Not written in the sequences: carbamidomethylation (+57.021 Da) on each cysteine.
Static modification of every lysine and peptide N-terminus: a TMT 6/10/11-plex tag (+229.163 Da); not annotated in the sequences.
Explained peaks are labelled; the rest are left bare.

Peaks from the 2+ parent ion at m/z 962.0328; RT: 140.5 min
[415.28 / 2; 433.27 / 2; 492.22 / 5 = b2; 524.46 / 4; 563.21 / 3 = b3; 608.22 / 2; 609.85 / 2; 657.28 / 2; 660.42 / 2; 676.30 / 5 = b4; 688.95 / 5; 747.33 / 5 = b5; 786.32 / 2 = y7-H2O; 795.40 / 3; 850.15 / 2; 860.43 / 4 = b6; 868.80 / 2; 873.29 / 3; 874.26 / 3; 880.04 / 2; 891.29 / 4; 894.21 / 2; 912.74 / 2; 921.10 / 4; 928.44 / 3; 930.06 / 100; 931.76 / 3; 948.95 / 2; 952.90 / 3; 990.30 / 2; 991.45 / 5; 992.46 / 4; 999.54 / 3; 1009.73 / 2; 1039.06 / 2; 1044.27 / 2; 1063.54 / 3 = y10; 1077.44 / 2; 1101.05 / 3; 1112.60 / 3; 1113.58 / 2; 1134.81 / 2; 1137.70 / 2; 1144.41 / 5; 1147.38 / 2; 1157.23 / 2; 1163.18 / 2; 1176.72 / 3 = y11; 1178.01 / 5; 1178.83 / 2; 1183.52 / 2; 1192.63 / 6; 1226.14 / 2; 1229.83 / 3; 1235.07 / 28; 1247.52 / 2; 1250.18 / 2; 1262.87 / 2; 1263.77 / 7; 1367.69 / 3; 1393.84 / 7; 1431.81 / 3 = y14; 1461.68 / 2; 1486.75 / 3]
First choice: FDALALATSAALM(+15.99)NIR (very likely, 90%)
Chemical formula: C82[13C]4H144N21[15N]O25S; Calculated monoisotopic mass: 1922.0498 Da; Explained intensity: 11%; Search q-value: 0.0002; Source protein: Bifunctional UDP-N-acetylglucosamine 2-epimerase/N-acetylmannosamine kinase (Gne, Q91WG8); Protein positions: 114-129; Precursor neutral mass: 1922.051 Da

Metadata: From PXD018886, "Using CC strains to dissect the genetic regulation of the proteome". The sample originates from Mus musculus. The sample: material: liver; strain: Collaborative Cross inbred strains (mixed); mixed: 10 Collaborative Cross mice of both sexes plus pooled reference channel. Digested with trypsin. These are CID spectra acquired on Orbitrap Fusion Lumos. Fragment m/z values are accurate only to about 0.5.